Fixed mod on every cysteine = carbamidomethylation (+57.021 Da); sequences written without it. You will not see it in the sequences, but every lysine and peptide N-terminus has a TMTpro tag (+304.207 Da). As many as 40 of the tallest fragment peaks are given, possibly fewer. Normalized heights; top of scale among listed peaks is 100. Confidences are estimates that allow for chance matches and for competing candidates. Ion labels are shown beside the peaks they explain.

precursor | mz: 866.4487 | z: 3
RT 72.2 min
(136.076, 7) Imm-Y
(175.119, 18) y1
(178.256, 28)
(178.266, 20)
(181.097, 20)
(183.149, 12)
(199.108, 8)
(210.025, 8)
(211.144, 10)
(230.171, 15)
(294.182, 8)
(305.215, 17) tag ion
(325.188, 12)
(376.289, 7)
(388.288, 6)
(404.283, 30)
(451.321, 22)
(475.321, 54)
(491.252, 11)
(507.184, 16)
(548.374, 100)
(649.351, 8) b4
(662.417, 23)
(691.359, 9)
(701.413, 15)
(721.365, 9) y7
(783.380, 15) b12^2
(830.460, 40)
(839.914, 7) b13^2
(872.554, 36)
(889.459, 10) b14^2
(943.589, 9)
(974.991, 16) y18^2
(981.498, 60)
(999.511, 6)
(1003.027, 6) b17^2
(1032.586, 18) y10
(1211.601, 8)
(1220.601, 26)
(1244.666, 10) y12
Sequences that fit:
- GATDVDRNGYPDLVVGAFGVDR (90%)
PTMs: only the fixed ones; Elemental formula: C107[13C]7H178N30[15N]2O37; Theoretical neutral mass: 2596.3206 Da; Error: +1.4 ppm; Protein: Integrin alpha-V (Itgav, P43406); Location: 440-461; Measured neutral mass: 2596.324 Da; Order not shown by the fragments: G1-D4, V5-Y10, P11-D12, G16-A17, F18-D21

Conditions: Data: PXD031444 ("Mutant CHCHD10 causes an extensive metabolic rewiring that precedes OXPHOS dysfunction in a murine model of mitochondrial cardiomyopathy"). The biological source of the sample is Mus musculus. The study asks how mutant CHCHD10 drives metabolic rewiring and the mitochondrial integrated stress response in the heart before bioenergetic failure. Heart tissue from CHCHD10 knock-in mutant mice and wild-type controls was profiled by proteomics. Conditions of this sample: material: heart. Protein digestion was performed with trypsin. Instrument used: Orbitrap Fusion Lumos. Fragmentation used: HCD.